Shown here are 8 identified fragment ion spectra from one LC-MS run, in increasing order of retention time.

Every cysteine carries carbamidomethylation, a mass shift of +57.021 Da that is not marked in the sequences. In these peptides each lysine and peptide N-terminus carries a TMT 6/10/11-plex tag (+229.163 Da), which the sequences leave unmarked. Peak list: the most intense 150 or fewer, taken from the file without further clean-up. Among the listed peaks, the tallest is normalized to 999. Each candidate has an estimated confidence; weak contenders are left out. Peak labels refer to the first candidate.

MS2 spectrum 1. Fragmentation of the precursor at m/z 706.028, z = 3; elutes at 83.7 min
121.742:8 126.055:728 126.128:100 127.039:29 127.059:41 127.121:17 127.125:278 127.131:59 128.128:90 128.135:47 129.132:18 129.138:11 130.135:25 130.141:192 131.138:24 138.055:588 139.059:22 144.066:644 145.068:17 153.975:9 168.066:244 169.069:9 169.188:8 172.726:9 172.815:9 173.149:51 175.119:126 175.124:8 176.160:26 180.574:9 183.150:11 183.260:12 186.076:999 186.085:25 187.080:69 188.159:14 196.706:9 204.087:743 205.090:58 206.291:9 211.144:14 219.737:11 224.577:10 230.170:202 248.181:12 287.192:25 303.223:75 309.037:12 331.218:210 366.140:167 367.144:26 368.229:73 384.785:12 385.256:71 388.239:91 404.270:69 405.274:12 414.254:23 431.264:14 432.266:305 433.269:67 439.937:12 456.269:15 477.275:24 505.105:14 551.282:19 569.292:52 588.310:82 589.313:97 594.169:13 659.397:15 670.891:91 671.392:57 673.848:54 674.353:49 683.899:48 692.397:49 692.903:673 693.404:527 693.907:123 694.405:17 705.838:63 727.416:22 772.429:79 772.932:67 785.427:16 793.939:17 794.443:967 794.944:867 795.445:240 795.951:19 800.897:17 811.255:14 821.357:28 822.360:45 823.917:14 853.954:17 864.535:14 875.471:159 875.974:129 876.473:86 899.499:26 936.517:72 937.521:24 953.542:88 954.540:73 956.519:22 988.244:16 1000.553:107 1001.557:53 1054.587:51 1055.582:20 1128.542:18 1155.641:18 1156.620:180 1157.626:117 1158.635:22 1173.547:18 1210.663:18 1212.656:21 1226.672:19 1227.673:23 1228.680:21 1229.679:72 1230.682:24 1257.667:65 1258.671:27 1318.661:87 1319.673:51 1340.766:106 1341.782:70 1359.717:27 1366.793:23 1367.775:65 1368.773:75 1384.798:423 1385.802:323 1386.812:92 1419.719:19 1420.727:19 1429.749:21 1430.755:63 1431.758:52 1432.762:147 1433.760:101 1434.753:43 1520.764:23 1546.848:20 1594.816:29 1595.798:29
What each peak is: 175.119 = y_1+ | 331.218 = y_2+ | 432.266 = y_3+ | 953.542 = b_6+ | 1054.587 = b_7+ | 1210.663 = b_8+ | 414.254 = y_3-H2O+ | 936.517 = b_6-NH3+ | 138.055 = oxonium HexNAc fragment | 144.066 = oxonium HexNAc fragment | 168.066 = oxonium HexNAc-2H2O | 186.076 = oxonium HexNAc-H2O | 204.087 = oxonium HexNAc | 366.140 = oxonium HexHexNAc | 692.903 = Y0++ | 794.443 = Y1++ | 1384.798 = Y0+ | 230.170 = whole tag | 126.128 = reporter | 127.121 = reporter | 127.125 = reporter | 127.131 = reporter | 128.128 = reporter | 128.135 = reporter | 129.132 = reporter | 129.138 = reporter | 130.135 = reporter | 130.141 = reporter | 131.138 = reporter | 139.059 = oxonium HexNAc fragment isotope | 145.068 = oxonium HexNAc fragment isotope | 169.069 = oxonium HexNAc-2H2O isotope | 187.080 = oxonium HexNAc-H2O isotope | 205.090 = oxonium HexNAc isotope | 367.144 = oxonium HexHexNAc isotope | 433.269 = y_3+ isotope | 693.404 = Y0++ isotope | 693.907 = Y0++ 2nd isotope | 694.405 = Y0++ 3rd isotope | 794.944 = Y1++ isotope | 795.445 = Y1++ 2nd isotope | 795.951 = Y1++ 3rd isotope | 937.521 = b_6-NH3+ isotope | 954.540 = b_6+ isotope | 1055.582 = b_7+ isotope | 1385.802 = Y0+ isotope | 1386.812 = Y0+ 2nd isotope
Match: FLSYN[Glycan:HexNAc2Hex2]VTRR with an M+1 precursor
Certainty: 0.90
PTMs: an N-glycan of composition HexNAc2Hex2 on N5 | Calculated monoisotopic mass: 2114.0470 Da | Backbone bonds with an ion: 3 of 8 | Measured neutral mass: 2115.062 Da (M+1 peak)

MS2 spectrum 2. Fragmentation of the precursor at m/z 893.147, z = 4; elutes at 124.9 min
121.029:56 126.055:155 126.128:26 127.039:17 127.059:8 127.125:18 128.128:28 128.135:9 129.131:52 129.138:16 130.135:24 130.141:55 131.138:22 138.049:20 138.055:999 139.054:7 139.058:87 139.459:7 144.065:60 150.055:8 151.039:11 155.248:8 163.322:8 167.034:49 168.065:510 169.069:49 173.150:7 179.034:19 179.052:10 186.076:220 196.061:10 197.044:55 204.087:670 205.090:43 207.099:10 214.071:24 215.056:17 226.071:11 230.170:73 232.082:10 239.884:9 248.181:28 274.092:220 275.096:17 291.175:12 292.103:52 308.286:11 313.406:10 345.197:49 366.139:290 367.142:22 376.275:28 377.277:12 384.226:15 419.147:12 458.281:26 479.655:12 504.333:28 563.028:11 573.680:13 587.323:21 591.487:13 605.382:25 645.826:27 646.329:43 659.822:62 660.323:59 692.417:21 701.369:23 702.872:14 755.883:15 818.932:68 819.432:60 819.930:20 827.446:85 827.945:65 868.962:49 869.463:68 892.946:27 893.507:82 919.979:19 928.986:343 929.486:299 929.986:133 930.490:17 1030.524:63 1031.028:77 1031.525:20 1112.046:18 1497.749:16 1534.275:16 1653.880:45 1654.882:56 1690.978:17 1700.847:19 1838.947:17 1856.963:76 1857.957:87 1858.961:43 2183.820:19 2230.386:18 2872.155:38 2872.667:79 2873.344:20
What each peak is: 376.275 = y_1+ | 504.333 = y_2+ | 605.382 = y_3+ | 692.417 = y_4+ | 345.197 = b_1+ | 458.281 = b_2+ | 587.323 = b_3+ | 701.369 = b_4+ | 138.055 = oxonium HexNAc fragment | 144.065 = oxonium HexNAc fragment | 168.065 = oxonium HexNAc-2H2O | 186.076 = oxonium HexNAc-H2O | 204.087 = oxonium HexNAc | 274.092 = oxonium NeuAc-H2O | 292.103 = oxonium NeuAc | 366.139 = oxonium HexHexNAc | 827.446 = Y0++ | 928.986 = Y1++ | 1030.524 = Y2++ | 1653.880 = Y0+ | 1856.963 = Y1+ | 230.170 = whole tag | 126.128 = reporter | 127.125 = reporter | 128.128 = reporter | 128.135 = reporter | 129.131 = reporter | 129.138 = reporter | 130.135 = reporter | 130.141 = reporter | 131.138 = reporter | 139.058 = oxonium HexNAc fragment isotope | 169.069 = oxonium HexNAc-2H2O isotope | 205.090 = oxonium HexNAc isotope | 275.096 = oxonium NeuAc-H2O isotope | 367.142 = oxonium HexHexNAc isotope | 377.277 = y_1+ isotope | 827.945 = Y0++ isotope | 929.486 = Y1++ isotope | 929.986 = Y1++ 2nd isotope | 930.490 = Y1++ 3rd isotope | 1031.028 = Y2++ isotope | 1031.525 = Y2++ 2nd isotope | 1654.882 = Y0+ isotope | 1857.957 = Y1+ isotope | 1858.961 = Y1+ 2nd isotope
Match: DIENFN[Glycan:HexNAc4Hex5NeuAc1]STQK with an M+2 precursor
Certainty: 0.90
PTMs: an N-glycan of composition HexNAc4Hex5NeuAc1 on N6 | Calculated monoisotopic mass: 3566.5546 Da | Backbone bonds with an ion: 8 of 9 | Measured neutral mass: 3568.559 Da (M+2 peak)

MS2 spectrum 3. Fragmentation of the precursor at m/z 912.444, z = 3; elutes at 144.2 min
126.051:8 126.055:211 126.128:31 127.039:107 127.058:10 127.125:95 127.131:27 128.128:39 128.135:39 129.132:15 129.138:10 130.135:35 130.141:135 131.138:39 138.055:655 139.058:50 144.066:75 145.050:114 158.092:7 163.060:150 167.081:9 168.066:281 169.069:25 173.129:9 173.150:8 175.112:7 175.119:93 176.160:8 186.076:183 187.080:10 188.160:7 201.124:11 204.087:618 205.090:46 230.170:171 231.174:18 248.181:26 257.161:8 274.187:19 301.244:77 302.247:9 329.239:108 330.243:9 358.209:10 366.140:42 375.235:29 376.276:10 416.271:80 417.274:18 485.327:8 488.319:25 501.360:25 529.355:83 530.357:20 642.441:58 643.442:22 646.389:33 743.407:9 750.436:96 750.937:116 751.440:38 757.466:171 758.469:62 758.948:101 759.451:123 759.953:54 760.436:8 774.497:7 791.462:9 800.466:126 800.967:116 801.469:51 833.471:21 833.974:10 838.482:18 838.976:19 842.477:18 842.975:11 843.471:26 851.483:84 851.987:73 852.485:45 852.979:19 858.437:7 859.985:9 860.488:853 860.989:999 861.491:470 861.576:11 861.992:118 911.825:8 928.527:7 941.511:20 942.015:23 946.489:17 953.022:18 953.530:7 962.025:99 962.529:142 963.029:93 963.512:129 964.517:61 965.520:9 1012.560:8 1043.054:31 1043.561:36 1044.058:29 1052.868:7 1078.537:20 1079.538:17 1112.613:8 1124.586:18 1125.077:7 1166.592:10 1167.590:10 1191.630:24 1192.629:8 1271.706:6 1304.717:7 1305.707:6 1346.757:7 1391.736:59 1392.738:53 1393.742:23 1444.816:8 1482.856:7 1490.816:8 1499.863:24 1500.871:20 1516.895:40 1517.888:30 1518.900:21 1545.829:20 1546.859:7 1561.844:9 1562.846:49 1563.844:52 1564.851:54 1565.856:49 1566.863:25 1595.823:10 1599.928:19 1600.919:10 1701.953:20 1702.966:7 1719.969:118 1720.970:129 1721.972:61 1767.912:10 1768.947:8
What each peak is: 175.119 = y_1+ | 274.187 = y_2+ | 375.235 = y_3+ | 488.319 = y_4+ | 646.389 = y_6+ | 329.239 = b_1+ | 416.271 = b_2+ | 529.355 = b_3+ | 642.441 = b_4+ | 757.466 = b_5+ | 301.244 = a_1+ | 501.360 = a_3+ | 138.055 = oxonium HexNAc fragment | 144.066 = oxonium HexNAc fragment | 168.066 = oxonium HexNAc-2H2O | 186.076 = oxonium HexNAc-H2O | 204.087 = oxonium HexNAc | 366.140 = oxonium HexHexNAc | 758.948 = Y0++ | 860.488 = Y1++ | 962.025 = Y2++ | 1043.054 = Y3++ | 1516.895 = Y0+ | 1719.969 = Y1+ | 173.129 = SL-CO internal | 201.124 = SL internal | 230.170 = whole tag | 126.128 = reporter | 127.125 = reporter | 127.131 = reporter | 128.128 = reporter | 128.135 = reporter | 129.132 = reporter | 129.138 = reporter | 130.135 = reporter | 130.141 = reporter | 131.138 = reporter | 139.058 = oxonium HexNAc fragment isotope | 169.069 = oxonium HexNAc-2H2O isotope | 187.080 = oxonium HexNAc-H2O isotope | 205.090 = oxonium HexNAc isotope | 231.174 = whole tag isotope | 302.247 = a_1+ isotope | 330.243 = b_1+ isotope | 417.274 = b_2+ isotope | 530.357 = b_3+ isotope | 643.442 = b_4+ isotope | 758.469 = b_5+ isotope | 759.451 = Y0++ isotope | 759.953 = Y0++ 2nd isotope | 860.989 = Y1++ isotope | 861.491 = Y1++ 2nd isotope | 861.992 = Y1++ 3rd isotope | 962.529 = Y2++ isotope | 963.029 = Y2++ 2nd isotope | 1043.561 = Y3++ isotope | 1044.058 = Y3++ 2nd isotope | 1517.888 = Y0+ isotope | 1518.900 = Y0+ 2nd isotope | 1720.970 = Y1+ isotope | 1721.972 = Y1+ 2nd isotope
Match: VSLLDN[Glycan:HexNAc2Hex5]GTLTVR with an M+2 precursor
Certainty: 0.90
PTMs: an N-glycan of composition HexNAc2Hex5 on N6 | Calculated monoisotopic mass: 2732.3052 Da | Backbone bonds with an ion: 10 of 11 | Measured neutral mass: 2734.310 Da (M+2 peak)

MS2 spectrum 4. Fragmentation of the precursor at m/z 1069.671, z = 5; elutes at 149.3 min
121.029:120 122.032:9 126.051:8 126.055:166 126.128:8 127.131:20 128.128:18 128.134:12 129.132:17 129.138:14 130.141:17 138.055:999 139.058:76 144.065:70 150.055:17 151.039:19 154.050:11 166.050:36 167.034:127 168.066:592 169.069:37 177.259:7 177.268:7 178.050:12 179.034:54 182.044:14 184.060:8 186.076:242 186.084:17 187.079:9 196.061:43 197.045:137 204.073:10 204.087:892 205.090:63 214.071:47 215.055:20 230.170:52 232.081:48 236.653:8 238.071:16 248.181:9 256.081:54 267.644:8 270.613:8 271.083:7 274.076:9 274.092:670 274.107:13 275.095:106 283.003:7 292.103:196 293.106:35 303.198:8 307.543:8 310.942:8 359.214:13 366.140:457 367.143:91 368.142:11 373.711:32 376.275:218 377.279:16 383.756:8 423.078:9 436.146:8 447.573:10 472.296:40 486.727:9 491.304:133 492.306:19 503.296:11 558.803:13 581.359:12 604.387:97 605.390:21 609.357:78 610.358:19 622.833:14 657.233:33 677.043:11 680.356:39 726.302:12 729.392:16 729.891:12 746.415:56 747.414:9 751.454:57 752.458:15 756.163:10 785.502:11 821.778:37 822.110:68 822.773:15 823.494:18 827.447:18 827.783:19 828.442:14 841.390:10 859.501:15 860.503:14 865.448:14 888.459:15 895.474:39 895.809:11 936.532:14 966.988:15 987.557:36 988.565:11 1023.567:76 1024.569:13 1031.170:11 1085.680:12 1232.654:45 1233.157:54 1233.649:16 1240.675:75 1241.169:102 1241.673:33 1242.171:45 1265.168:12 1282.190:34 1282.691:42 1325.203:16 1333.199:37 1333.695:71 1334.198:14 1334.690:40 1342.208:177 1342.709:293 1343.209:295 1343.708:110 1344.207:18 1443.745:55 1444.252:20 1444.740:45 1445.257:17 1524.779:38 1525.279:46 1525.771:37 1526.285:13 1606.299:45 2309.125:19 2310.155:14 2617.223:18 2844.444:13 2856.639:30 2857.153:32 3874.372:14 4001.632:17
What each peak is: 376.275 = y_1+ | 491.304 = y_2+ | 604.387 = y_3+ | 751.454 = y_4+ | 936.532 = y_6+ | 1023.567 = y_7+ | 359.214 = b_1+ | 472.296 = b_2+ | 609.357 = b_3+ | 746.415 = b_4+ | 373.711 = b_4++ | 859.501 = b_5+ | 987.557 = b_6+ | 558.803 = b_7++ | 622.833 = b_8++ | 729.392 = b_10++ | 865.448 = b_13++ | 581.359 = a_3+ | 138.055 = oxonium HexNAc fragment | 144.065 = oxonium HexNAc fragment | 168.066 = oxonium HexNAc-2H2O | 186.076 = oxonium HexNAc-H2O | 204.087 = oxonium HexNAc | 366.140 = oxonium HexHexNAc | 827.447 = Y0+++ | 1240.675 = Y0++ | 1342.208 = Y1++ | 1443.745 = Y2++ | 1524.779 = Y3++ | 230.170 = whole tag | 126.128 = reporter | 127.131 = reporter | 128.128 = reporter | 128.134 = reporter | 129.132 = reporter | 129.138 = reporter | 130.141 = reporter | 139.058 = oxonium HexNAc fragment isotope | 169.069 = oxonium HexNAc-2H2O isotope | 187.079 = oxonium HexNAc-H2O isotope | 205.090 = oxonium HexNAc isotope | 367.143 = oxonium HexHexNAc isotope | 377.279 = y_1+ isotope | 492.306 = y_2+ isotope | 605.390 = y_3+ isotope | 610.358 = b_3+ isotope | 729.891 = b_10++ isotope | 747.414 = b_4+ isotope | 752.458 = y_4+ isotope | 827.783 = Y0+++ isotope | 860.503 = b_5+ isotope | 988.565 = b_6+ isotope | 1024.569 = y_7+ isotope | 1241.169 = Y0++ isotope | 1241.673 = Y0++ 2nd isotope | 1242.171 = Y0++ 3rd isotope | 1342.709 = Y1++ isotope | 1343.209 = Y1++ 2nd isotope | 1343.708 = Y1++ 3rd isotope | 1444.252 = Y2++ isotope | 1525.279 = Y3++ isotope | 1525.771 = Y3++ 2nd isotope | 1526.285 = Y3++ 3rd isotope
Match: ELHHLQEQNVSNAFLDK with an N-glycan of about 2864 Da, composition not settled
Certainty: 0.90
Measured neutral mass: 5343.319 Da

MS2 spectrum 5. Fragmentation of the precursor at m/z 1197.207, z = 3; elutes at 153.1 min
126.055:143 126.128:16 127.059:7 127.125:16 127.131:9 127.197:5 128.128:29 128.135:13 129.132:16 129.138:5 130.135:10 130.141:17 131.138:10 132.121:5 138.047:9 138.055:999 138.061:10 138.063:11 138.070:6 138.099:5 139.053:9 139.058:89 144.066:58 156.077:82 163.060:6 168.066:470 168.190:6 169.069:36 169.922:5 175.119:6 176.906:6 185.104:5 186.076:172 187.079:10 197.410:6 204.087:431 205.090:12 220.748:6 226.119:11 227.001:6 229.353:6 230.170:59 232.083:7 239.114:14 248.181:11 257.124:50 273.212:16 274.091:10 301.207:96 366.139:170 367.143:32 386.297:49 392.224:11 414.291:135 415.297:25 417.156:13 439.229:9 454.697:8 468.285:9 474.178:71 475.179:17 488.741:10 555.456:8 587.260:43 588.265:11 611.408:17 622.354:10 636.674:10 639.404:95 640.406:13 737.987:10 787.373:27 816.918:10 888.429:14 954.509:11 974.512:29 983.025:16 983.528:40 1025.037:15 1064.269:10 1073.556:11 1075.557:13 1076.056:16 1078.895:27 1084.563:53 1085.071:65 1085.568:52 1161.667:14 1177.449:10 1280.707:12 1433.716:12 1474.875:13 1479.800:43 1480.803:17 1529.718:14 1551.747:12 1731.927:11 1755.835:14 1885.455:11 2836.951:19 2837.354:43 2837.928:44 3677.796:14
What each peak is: 156.077 = y_1+ | 257.124 = y_2+ | 417.156 = y_3+ | 474.178 = y_4+ | 587.260 = y_5+ | 787.373 = y_7+ | 888.429 = y_8+ | 1551.747 = y_14+ | 301.207 = b_1+ | 414.291 = b_2+ | 639.404 = b_4+ | 239.114 = y_2-H2O+ | 273.212 = a_1+ | 386.297 = a_2+ | 611.408 = a_4+ | 138.055 = oxonium HexNAc fragment | 144.066 = oxonium HexNAc fragment | 168.066 = oxonium HexNAc-2H2O | 186.076 = oxonium HexNAc-H2O | 204.087 = oxonium HexNAc | 366.139 = oxonium HexHexNAc | 983.025 = Y0++ | 1084.563 = Y1++ | 226.119 = PQ internal | 439.229 = PQNV internal | 230.170 = whole tag | 126.128 = reporter | 127.125 = reporter | 127.131 = reporter | 128.128 = reporter | 128.135 = reporter | 129.132 = reporter | 129.138 = reporter | 130.135 = reporter | 130.141 = reporter | 131.138 = reporter | 169.069 = oxonium HexNAc-2H2O isotope | 187.079 = oxonium HexNAc-H2O isotope | 205.090 = oxonium HexNAc isotope | 367.143 = oxonium HexHexNAc isotope | 415.297 = b_2+ isotope | 475.179 = y_4+ isotope | 588.265 = y_5+ isotope | 640.406 = b_4+ isotope | 983.528 = Y0++ isotope | 1085.071 = Y1++ isotope | 1085.568 = Y1++ 2nd isotope
Match: ALPQPQN[Glycan:HexNAc4Hex5]VTSLLGCTH with an M+2 precursor
Certainty: 0.90
PTMs: an N-glycan of composition HexNAc4Hex5 on N7 | Calculated monoisotopic mass: 3586.6168 Da | Backbone bonds with an ion: 10 of 15 | Measured neutral mass: 3588.599 Da (M+2 peak)

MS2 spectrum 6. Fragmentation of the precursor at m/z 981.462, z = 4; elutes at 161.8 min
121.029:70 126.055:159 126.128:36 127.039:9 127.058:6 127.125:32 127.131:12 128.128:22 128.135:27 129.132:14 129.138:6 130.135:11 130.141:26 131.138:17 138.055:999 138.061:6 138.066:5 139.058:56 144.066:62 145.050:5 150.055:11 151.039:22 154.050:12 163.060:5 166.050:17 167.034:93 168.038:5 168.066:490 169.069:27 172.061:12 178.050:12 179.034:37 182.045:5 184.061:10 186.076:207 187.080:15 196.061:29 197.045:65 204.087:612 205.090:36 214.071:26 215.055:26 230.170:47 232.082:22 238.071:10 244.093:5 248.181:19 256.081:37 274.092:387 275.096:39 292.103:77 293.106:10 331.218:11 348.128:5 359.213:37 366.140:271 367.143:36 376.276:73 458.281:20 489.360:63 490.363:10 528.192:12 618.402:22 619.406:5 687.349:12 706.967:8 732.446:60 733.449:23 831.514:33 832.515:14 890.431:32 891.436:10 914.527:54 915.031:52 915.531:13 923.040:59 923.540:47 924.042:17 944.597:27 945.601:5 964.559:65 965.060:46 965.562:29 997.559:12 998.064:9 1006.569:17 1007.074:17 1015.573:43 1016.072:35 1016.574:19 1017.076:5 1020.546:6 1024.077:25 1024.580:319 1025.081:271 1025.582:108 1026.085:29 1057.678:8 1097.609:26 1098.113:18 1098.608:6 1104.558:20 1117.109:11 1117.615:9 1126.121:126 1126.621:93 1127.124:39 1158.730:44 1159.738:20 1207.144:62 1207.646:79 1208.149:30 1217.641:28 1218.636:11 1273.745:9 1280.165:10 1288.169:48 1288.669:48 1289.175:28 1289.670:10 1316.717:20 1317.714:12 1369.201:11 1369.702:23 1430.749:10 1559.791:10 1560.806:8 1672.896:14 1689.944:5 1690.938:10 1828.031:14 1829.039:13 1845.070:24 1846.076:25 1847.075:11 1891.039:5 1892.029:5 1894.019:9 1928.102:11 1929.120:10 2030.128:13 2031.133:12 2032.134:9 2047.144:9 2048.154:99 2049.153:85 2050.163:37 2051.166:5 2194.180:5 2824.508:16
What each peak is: 376.276 = y_1+ | 489.360 = y_2+ | 618.402 = y_3+ | 732.446 = y_4+ | 831.514 = y_5+ | 944.597 = y_6+ | 1158.730 = y_8+ | 359.213 = b_1+ | 458.281 = b_2+ | 687.349 = b_4+ | 331.218 = a_1+ | 138.055 = oxonium HexNAc fragment | 144.066 = oxonium HexNAc fragment | 168.066 = oxonium HexNAc-2H2O | 186.076 = oxonium HexNAc-H2O | 204.087 = oxonium HexNAc | 366.140 = oxonium HexHexNAc | 528.192 = oxonium Hex2HexNAc | 923.040 = Y0++ | 1024.580 = Y1++ | 1097.609 = Y1+Fuc++ | 1126.121 = Y2++ | 1207.144 = Y3++ | 1288.169 = Y4++ | 1369.201 = Y5++ | 1845.070 = Y0+ | 2048.154 = Y1+ | 244.093 = NE internal | 230.170 = whole tag | 126.128 = reporter | 127.125 = reporter | 127.131 = reporter | 128.128 = reporter | 128.135 = reporter | 129.132 = reporter | 129.138 = reporter | 130.135 = reporter | 130.141 = reporter | 131.138 = reporter | 139.058 = oxonium HexNAc fragment isotope | 169.069 = oxonium HexNAc-2H2O isotope | 187.080 = oxonium HexNAc-H2O isotope | 205.090 = oxonium HexNAc isotope | 367.143 = oxonium HexHexNAc isotope | 490.363 = y_2+ isotope | 619.406 = y_3+ isotope | 733.449 = y_4+ isotope | 832.515 = y_5+ isotope | 923.540 = Y0++ isotope | 924.042 = Y0++ 2nd isotope | 945.601 = y_6+ isotope | 1025.081 = Y1++ isotope | 1025.582 = Y1++ 2nd isotope | 1026.085 = Y1++ 3rd isotope | 1098.113 = Y1+Fuc++ isotope | 1098.608 = Y1+Fuc++ 2nd isotope | 1126.621 = Y2++ isotope | 1127.124 = Y2++ 2nd isotope | 1159.738 = y_8+ isotope | 1207.646 = Y3++ isotope | 1208.149 = Y3++ 2nd isotope | 1288.669 = Y4++ isotope | 1289.175 = Y4++ 2nd isotope | 1289.670 = Y4++ 3rd isotope | 1369.702 = Y5++ isotope | 1846.076 = Y0+ isotope | 1847.075 = Y0+ 2nd isotope | 2049.153 = Y1+ isotope | 2050.163 = Y1+ 2nd isotope | 2051.166 = Y1+ 3rd isotope
Match: EVNDTLLVNELK plus an N-glycan near 2077 Da; its composition is open, taking the precursor as the M+1 isotope peak
Certainty: 0.90
Measured neutral mass: 3921.819 Da

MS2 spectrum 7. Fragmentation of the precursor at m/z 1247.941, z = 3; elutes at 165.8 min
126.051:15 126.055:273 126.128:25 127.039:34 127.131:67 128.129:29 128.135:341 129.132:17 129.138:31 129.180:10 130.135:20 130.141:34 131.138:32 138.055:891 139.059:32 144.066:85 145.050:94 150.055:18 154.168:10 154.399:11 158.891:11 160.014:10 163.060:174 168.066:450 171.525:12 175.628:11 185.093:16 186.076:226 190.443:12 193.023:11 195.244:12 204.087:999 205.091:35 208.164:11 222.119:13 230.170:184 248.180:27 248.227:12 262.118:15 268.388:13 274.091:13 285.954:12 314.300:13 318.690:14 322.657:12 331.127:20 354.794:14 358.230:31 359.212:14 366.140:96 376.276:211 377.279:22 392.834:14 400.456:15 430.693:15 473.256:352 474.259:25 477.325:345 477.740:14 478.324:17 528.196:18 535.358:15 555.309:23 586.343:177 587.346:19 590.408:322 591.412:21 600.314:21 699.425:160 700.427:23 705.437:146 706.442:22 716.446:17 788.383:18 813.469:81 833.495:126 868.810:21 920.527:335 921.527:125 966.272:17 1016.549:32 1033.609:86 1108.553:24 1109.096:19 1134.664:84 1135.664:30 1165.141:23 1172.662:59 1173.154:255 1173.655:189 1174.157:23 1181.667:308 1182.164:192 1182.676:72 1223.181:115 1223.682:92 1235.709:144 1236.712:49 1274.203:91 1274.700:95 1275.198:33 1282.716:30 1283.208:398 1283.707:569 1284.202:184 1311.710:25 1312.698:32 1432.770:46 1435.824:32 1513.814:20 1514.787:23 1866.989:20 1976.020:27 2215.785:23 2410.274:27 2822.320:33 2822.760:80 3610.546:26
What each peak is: 376.276 = y_1+ | 477.325 = y_2+ | 590.408 = y_3+ | 705.437 = y_4+ | 833.495 = y_5+ | 920.527 = y_6+ | 1033.609 = y_7+ | 1134.664 = y_8+ | 1235.709 = y_9+ | 1435.824 = y_11+ | 358.230 = b_1+ | 473.256 = b_2+ | 586.343 = b_3+ | 699.425 = b_4+ | 813.469 = b_5+ | 1311.710 = b_10-H2O+ | 1312.698 = b_10-NH3+ | 138.055 = oxonium HexNAc fragment | 144.066 = oxonium HexNAc fragment | 168.066 = oxonium HexNAc-2H2O | 186.076 = oxonium HexNAc-H2O | 204.087 = oxonium HexNAc | 366.140 = oxonium HexHexNAc | 528.196 = oxonium Hex2HexNAc | 1181.667 = Y0++ | 1283.208 = Y1++ | 331.127 = SQD internal | 230.170 = whole tag | 126.128 = reporter | 127.131 = reporter | 128.129 = reporter | 128.135 = reporter | 129.132 = reporter | 129.138 = reporter | 130.135 = reporter | 130.141 = reporter | 131.138 = reporter | 139.059 = oxonium HexNAc fragment isotope | 205.091 = oxonium HexNAc isotope | 377.279 = y_1+ isotope | 474.259 = b_2+ isotope | 478.324 = y_2+ isotope | 587.346 = b_3+ isotope | 591.412 = y_3+ isotope | 700.427 = b_4+ isotope | 706.442 = y_4+ isotope | 921.527 = y_6+ isotope | 1135.664 = y_8+ isotope | 1182.164 = Y0++ isotope | 1182.676 = Y0++ 2nd isotope | 1236.712 = y_9+ isotope | 1283.707 = Y1++ isotope | 1284.202 = Y1++ 2nd isotope
Match: QDILN[Glycan:HexNAc2Hex6]NSLTTLSQDITK with an M+1 precursor
Certainty: 0.90
PTMs: an N-glycan of composition HexNAc2Hex6 on N5 | Calculated monoisotopic mass: 3739.7914 Da | Backbone bonds with an ion: 15 of 16 | Measured neutral mass: 3740.801 Da (M+1 peak)

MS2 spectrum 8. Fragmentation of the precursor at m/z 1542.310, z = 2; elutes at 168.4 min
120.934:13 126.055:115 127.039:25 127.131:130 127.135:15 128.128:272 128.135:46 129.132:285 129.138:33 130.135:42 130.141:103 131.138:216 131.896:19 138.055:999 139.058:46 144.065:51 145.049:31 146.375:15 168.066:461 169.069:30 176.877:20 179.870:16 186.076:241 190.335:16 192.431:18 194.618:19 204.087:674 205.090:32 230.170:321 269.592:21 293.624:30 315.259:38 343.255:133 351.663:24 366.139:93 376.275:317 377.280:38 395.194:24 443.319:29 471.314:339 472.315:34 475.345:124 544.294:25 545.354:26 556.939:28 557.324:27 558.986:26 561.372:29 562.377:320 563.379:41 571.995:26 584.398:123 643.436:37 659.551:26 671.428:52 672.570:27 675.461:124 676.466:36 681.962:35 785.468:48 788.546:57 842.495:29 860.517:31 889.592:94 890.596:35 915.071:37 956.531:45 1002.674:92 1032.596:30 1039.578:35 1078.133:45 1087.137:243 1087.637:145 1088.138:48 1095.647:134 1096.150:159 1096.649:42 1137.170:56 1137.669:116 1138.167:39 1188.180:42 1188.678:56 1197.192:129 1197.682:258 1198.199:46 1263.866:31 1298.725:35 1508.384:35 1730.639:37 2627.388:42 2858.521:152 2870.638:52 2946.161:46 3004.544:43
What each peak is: 376.275 = y_1+ | 475.345 = y_2+ | 562.377 = y_3+ | 675.461 = y_4+ | 788.546 = y_5+ | 889.592 = y_6+ | 1002.674 = y_7+ | 343.255 = b_1+ | 471.314 = b_2+ | 584.398 = b_3+ | 671.428 = b_4+ | 785.468 = b_5+ | 842.495 = b_6+ | 956.531 = b_7+ | 545.354 = y_3-NH3+ | 315.259 = a_1+ | 443.319 = a_2+ | 643.436 = a_4+ | 138.055 = oxonium HexNAc fragment | 144.065 = oxonium HexNAc fragment | 168.066 = oxonium HexNAc-2H2O | 186.076 = oxonium HexNAc-H2O | 204.087 = oxonium HexNAc | 366.139 = oxonium HexHexNAc | 1095.647 = Y0++ | 1197.192 = Y1++ | 1298.725 = Y2++ | 230.170 = whole tag | 127.131 = reporter | 127.135 = reporter | 128.128 = reporter | 128.135 = reporter | 129.132 = reporter | 129.138 = reporter | 130.135 = reporter | 130.141 = reporter | 131.138 = reporter | 139.058 = oxonium HexNAc fragment isotope | 169.069 = oxonium HexNAc-2H2O isotope | 205.090 = oxonium HexNAc isotope | 377.280 = y_1+ isotope | 472.315 = b_2+ isotope | 563.379 = y_3+ isotope | 676.466 = y_4+ isotope | 890.596 = y_6+ isotope | 1096.150 = Y0++ isotope | 1096.649 = Y0++ 2nd isotope
Match: LQLSNGN[Glycan:HexNAc2Hex3]MTLTLLSVK with an M+1 precursor
Certainty: 0.90
PTMs: an N-glycan of composition HexNAc2Hex3 on N7 | Calculated monoisotopic mass: 3081.6031 Da | Backbone bonds with an ion: 14 of 15 | Measured neutral mass: 3082.605 Da (M+1 peak)

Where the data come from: Organism: Homo sapiens. The sample: material: lung tissue; clinical group: never-smoker lung adenocarcinoma without EGFR or ALK alteration; extract: tryptic peptides, high-pH reversed-phase fraction, global proteome; fraction: 24. The peptides result from digestion with trypsin. Tandem mass spectra were obtained on Q Exactive by means of HCD fragmentation.